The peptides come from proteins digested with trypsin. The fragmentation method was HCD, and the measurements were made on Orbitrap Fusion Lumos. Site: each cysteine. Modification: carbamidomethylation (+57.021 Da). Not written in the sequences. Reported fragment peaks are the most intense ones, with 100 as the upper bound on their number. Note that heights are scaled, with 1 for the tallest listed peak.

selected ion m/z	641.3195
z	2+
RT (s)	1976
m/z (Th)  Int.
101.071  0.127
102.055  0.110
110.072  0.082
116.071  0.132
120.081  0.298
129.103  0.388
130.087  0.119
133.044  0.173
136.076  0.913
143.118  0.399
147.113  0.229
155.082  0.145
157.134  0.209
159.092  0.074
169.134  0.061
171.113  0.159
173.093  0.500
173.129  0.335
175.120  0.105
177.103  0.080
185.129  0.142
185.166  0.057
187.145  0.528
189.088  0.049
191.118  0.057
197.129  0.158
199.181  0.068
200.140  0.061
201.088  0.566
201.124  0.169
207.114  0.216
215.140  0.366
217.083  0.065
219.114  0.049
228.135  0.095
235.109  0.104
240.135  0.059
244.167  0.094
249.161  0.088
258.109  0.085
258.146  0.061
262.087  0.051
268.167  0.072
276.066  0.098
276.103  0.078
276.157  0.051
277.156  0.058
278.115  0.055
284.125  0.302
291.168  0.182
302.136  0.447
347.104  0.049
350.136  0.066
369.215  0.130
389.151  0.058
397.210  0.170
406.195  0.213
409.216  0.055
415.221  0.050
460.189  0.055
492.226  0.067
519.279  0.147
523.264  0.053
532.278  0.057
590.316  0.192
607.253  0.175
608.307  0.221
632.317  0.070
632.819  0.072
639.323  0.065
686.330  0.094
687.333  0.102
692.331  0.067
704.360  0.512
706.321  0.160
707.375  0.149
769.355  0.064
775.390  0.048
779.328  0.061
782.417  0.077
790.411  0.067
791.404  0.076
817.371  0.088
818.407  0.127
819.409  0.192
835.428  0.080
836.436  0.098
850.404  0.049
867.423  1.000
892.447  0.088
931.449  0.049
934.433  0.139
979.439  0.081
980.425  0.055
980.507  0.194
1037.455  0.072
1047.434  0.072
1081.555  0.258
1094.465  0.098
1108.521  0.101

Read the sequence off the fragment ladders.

A neutral mass of 1280.624 Da follows from the precursor at m/z 641.3195 with charge 2+.

Take water plus a proton (19.018) as the start and read the y series from the C-terminus:
y1 147.113: +128.095 = K
y3 291.168: +144.055 = possibly G + S
y4 406.195: +115.027 = D
y5 519.279: +113.084 = L/I
y6 590.316: +71.037 = A
y7 704.360: +114.044 = N
y8 867.423: +163.063 = Y
y9 980.507: +113.084 = L/I
y10 1081.555: +101.048 = T
From the final y ion to the whole peptide (MH+): 200.08 = possibly A + E

From a start of one proton (1.007), the b ions read from the N-terminal end:
b2 201.088: +200.081 = possibly A + E
b3 302.136: +101.048 = T
b4 415.221: +113.085 = L/I
b6 692.331: +277.110 = possibly N + Y

These steps get as far as [200.081 Da]TLYNALD[144.055 Da]K, leaving the gaps open. L is written for L/I.

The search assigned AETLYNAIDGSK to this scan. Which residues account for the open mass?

200.081 Da is AE, whose residues add up to 200.080.
144.055 Da is GS, whose residues add up to 144.053.
Peptide mass: 1280.625 Da (calculated).

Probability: 99%
Peaks accounted for: 102.055 E immonium, 129.103 y1-H2O, 130.087 y1-NH3, 136.076 Y immonium, 147.113 y1, 157.134 internal AI-CO, 173.093 a2, 185.129 internal AI, 187.145 internal TL-CO, 197.129 internal TL-H2O, 201.088 b2, 215.140 internal TL, 249.161 internal LY-CO, 277.156 internal LY, 278.115 internal YN, 284.125 b3-H2O, 291.168 y3, 302.136 b3, 397.210 b4-H2O, 406.195 y4, 415.221 b4, 519.279 y5, 532.278 y10-H2O++, 590.316 y6, 632.317 precursor-H2O++, 632.819 precursor-H2O++ 13C, 687.333 y7-NH3, 692.331 b6, 704.360 y7, 850.404 y8-NH3, 867.423 y8, 980.507 y9, 1081.555 y10
Further peaks fit a co-eluting peptide: EIGYMYGQYR (2+, m/z 640.29): 175.120 y1, 523.264 y4, 686.330 y5, 817.371 y6, 1037.455 y8